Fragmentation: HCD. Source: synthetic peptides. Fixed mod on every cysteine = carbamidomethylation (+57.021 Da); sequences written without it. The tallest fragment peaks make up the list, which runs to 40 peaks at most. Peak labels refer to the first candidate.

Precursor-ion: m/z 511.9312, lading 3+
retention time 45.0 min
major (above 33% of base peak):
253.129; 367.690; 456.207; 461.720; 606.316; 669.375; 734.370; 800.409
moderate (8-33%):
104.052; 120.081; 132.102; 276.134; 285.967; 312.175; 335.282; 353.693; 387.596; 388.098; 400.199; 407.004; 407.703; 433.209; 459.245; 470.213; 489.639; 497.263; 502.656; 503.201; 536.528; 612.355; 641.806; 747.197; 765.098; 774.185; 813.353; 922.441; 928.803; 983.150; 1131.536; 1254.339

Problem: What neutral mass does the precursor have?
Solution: Computed: 1532.772 Da. Method: (m/z − 1.00728) × 3.

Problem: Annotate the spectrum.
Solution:
253.129 → y2 +PH
400.199 → y3 +F
612.355 → y5 +VI
669.375 → y6 +G
800.409 → y7 +M
459.245 → b4
606.316 → b5 +F
734.370 → b6 +Q
367.690 → b6(2+)
433.209 → b7(2+) +M
922.441 → b8 +G
461.720 → b8(2+)
276.134 → internal FQ
104.052 → Imm-M
120.081 → Imm-F

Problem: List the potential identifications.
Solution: HHLAFQMGVIFPH, 99%

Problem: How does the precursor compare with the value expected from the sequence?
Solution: The m/z calculates to 511.9310, so the error is +0.5 ppm.

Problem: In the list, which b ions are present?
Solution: b4, b5, b6, b7 and b8.